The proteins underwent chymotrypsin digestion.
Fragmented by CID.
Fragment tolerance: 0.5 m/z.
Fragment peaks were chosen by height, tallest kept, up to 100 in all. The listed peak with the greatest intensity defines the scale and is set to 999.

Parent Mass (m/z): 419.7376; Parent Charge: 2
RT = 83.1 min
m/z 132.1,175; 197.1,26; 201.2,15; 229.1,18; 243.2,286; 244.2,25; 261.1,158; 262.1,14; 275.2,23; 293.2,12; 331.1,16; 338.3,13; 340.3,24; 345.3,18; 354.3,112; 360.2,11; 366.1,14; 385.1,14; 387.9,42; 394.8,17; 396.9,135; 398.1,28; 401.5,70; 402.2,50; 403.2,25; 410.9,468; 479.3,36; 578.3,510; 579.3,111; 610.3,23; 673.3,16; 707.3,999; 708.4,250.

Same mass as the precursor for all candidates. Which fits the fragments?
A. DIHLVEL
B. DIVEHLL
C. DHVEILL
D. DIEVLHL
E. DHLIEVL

It's A: DIHLVEL. Matched b and y ions: 10 for A, 5 for B, 3 for C, 5 for D and 6 for E.

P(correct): 0.95
Interpreted peaks: 132.1 y1; 201.2 a2; 243.2 y2-H2O; 261.1 y2; 354.3 b6 2+; 360.2 y3; 410.9 prec-H2O 2+; 479.3 b4; 578.3 b5; 579.3 b5 isotope; 610.3 y5; 707.3 b6; 708.4 b6 isotope